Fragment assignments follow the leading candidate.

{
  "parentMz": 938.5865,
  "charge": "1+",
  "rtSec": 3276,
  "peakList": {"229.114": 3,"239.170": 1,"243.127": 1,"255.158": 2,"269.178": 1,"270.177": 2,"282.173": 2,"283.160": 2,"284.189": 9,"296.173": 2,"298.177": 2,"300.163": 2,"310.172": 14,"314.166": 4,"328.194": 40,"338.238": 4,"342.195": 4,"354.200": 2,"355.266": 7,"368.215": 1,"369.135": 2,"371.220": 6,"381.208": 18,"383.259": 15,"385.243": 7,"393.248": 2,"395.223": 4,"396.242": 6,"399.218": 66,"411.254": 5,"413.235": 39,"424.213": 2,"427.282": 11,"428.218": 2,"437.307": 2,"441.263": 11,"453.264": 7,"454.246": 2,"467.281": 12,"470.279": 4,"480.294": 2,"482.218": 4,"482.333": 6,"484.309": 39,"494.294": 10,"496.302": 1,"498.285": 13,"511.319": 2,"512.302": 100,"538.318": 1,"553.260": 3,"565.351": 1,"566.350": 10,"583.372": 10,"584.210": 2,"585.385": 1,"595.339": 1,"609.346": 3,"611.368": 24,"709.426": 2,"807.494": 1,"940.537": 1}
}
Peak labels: 512.302 (b5), 399.218 (b4), 484.309 (a5), 611.368 (b6), 381.208 (b4-H2O), 383.259 (VVAL internal), 427.282 (y4), 494.294 (b5-H2O), 583.372 (a6), 284.189 (VAL internal), 371.220 (a4), 229.114 (b2), 270.177 (VVA internal), 807.494 (b8)
Suggested sequence: EVVALVPVL - 99%
PTMs: none
Calculated mass: 937.5848 Da
Mass error: -6.0 ppm
Species: Homo sapiens
Observed mass: 937.579 Da
Stretches of unproven order: E1-V2, V3-A4, P7-V8

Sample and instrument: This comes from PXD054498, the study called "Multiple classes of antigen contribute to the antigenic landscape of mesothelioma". The analysed material came from Homo sapiens. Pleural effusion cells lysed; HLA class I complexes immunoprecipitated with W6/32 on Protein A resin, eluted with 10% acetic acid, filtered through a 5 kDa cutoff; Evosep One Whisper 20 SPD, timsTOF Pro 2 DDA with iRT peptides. Sample details: material: pleural effusion cells; clinical group: epithelioid malignant pleural mesothelioma; extract: HLA class I peptides (W6/32 immunoprecipitation). The workflow contained no protease digestion step. Instrument for these spectra: Bruker Daltonics timsTOF series.